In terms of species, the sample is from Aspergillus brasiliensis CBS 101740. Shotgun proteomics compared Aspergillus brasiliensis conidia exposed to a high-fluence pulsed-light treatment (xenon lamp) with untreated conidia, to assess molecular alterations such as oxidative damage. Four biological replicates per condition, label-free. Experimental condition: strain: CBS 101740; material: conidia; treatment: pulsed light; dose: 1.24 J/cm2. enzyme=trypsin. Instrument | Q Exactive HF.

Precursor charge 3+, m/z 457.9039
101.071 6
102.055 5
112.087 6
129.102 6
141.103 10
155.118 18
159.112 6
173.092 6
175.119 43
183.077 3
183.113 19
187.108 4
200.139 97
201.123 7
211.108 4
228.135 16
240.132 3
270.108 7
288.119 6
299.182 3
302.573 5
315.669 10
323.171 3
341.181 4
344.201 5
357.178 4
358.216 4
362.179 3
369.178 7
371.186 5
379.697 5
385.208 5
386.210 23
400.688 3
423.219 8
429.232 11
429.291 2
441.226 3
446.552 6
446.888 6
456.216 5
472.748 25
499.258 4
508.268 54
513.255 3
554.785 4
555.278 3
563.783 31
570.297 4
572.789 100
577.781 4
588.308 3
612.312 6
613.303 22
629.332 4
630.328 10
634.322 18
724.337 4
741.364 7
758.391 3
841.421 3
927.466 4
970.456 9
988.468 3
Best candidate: NIEASVQPSRDR
ID confidence: 99%
Modifications: none | Chemical formula: C55H94N20O21 | Precursor error: -0.3 ppm | Share of listed intensity explained: 68% | Cleavages seen: 8 of 11 | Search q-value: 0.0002 | Protein match: Sphingolipid long chain base-responsive protein PIL1 (ASPBRDRAFT_673367, A0A1L9UMG1) | Taxon: Aspergillus brasiliensis
Annotated peaks:
101.071 → immonium Q
102.055 → immonium E
112.087 → immonium R-NH3
159.112 → int SV-CO
175.119 → y1
187.108 → int SV
200.139 → a2
211.108 → b2-NH3
228.135 → b2
270.108 → int EAS-H2O
288.119 → int EAS
315.669 → y5^2
357.178 → b3
371.186 → y6-NH3^2
379.697 → y6^2
429.232 → y7^2
472.748 → y8^2
499.258 → y9-H2O^2
508.268 → y9^2
563.783 → y10-H2O^2
572.789 → y10^2
613.303 → y5-NH3
629.332 → y11^2
630.328 → y5
741.364 → y6-NH3
758.391 → y6
927.466 → y8-NH3